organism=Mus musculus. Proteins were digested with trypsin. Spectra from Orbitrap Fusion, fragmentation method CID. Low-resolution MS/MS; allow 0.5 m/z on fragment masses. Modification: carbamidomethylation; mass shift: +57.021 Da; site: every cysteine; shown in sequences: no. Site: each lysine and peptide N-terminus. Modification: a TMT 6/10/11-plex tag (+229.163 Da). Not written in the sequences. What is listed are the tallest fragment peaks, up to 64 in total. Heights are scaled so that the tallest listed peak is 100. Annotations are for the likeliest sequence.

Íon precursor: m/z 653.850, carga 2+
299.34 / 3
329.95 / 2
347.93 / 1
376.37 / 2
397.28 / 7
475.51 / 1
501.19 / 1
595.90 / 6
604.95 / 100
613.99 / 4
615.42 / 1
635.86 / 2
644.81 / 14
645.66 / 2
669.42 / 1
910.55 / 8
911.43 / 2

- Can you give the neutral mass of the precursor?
  It is 1305.685 Da, since (m/z − 1.00728) × 2 gives that value.

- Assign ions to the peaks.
  y1 +K = 376.37, y2 +V = 475.51, y7 = 910.55, b1 +S(+79.97) = 397.28, precursor-98(2+) = 604.95, precursor-18(2+) = 644.81, y7 13C = 911.43

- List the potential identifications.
  1. S(+79.97)PGSGHVK (98%)